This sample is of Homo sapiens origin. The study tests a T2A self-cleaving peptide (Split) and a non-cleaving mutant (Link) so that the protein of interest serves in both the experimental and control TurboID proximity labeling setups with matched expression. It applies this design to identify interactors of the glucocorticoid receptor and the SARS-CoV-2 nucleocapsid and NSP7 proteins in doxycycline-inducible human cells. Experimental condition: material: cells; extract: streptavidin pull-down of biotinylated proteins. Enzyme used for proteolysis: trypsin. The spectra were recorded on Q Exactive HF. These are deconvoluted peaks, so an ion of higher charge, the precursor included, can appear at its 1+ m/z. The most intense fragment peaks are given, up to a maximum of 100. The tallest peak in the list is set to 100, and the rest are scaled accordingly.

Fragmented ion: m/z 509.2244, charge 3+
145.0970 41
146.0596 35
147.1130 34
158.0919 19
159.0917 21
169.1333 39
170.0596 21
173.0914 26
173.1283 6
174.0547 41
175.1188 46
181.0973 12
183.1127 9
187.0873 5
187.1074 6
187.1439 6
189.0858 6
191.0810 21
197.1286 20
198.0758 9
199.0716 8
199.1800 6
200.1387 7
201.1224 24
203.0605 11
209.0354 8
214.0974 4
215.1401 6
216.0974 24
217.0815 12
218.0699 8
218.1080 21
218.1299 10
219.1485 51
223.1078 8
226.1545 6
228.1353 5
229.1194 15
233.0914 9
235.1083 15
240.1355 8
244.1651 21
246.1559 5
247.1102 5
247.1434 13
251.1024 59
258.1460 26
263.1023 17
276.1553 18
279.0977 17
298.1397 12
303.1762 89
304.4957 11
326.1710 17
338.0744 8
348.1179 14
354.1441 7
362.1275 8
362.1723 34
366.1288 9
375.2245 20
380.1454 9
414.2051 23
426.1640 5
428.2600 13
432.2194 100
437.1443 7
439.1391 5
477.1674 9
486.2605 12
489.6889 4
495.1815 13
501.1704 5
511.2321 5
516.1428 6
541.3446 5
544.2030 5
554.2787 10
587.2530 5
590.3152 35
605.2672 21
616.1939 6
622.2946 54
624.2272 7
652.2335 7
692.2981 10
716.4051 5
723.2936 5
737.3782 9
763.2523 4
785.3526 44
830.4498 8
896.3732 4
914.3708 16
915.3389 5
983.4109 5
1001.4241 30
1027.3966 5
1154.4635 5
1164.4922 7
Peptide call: VFDYSEYW[Trp->Kynurenin]EGAR (prob. 90%)
Mods: oxidation to kynurenine on W8
Calculated mass: 1524.6521 Da
Bonds covered: 9 of 11
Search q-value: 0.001
Organism: Homo sapiens
Observed mass: 1524.651 Da
Order not shown by the fragments: V1-F2, S5-E6
Fragment annotation:
158.0919	y1-NH3
159.0917	immonium W
175.1188	y1
219.1485	a2
246.1559	y2
247.1434	b2
303.1762	y3
348.1179	int. DYS-H2O
362.1723	b3
366.1288	int. DYS
380.1454	int. YSE
414.2051	y4-H2O
426.1640	int. FDY
432.2194	y4
605.2672	y5-NH3
622.2946	y5
723.2936	b6-H2O
785.3526	y6
983.4109	y8-H2O
1001.4241	y8
1164.4922	y9